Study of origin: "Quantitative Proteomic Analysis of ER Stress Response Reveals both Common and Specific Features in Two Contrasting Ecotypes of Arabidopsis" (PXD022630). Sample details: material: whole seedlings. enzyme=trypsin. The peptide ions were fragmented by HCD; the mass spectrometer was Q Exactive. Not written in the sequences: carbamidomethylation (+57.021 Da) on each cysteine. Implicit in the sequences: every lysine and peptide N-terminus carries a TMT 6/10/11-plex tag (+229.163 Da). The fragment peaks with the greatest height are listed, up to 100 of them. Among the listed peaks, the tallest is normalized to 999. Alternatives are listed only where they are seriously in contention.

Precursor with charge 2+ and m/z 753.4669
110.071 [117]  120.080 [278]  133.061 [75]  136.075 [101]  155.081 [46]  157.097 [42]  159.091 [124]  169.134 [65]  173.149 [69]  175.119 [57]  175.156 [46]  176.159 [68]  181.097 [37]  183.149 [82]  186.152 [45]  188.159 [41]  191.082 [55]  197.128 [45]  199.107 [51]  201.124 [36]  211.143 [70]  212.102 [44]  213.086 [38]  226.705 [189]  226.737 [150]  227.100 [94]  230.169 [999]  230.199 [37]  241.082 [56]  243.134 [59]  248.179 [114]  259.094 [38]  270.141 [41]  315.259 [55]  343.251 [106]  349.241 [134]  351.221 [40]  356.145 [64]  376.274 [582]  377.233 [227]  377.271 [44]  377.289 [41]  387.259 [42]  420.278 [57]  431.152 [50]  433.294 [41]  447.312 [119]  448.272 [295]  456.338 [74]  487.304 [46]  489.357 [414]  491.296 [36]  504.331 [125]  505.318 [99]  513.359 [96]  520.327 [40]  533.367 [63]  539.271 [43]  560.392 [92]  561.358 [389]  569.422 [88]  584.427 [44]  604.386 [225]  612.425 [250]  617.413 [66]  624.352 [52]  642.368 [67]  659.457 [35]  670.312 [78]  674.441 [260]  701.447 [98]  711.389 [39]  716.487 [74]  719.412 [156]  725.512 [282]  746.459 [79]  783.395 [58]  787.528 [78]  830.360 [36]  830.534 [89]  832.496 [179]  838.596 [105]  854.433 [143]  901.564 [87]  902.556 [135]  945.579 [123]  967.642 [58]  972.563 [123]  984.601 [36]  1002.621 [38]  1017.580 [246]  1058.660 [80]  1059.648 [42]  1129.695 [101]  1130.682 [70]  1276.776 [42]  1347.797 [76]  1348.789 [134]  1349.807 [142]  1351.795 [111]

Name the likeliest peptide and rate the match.
1. FALLLDDLK, near certain

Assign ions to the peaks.
y1 +K 376.274, y2 +L 489.357, y3 +D 604.386, y4 +D 719.412, y5 +L 832.496, y6 +L 945.579, y7 +L 1058.660, y8 +A 1129.695, b1 +F 377.233, b2 +A 448.272, b3 +L 561.358, b4 +L 674.441, b5 +L 787.528, b6 +D 902.556, b7 +D 1017.580, a1 349.241, a2 420.278, a3 533.367, immonium F 120.080, cleaved tag 230.169, y1 13C 377.271, y7 13C 1059.648, y8 13C 1130.682

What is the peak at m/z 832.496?
You are looking at y5 at m/z 832.496, which corresponds to the last 5 residues (LDDLK), charge 1+.

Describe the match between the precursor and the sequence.
Compared with the calculated m/z (753.4708), the error amounts to -5.2 ppm.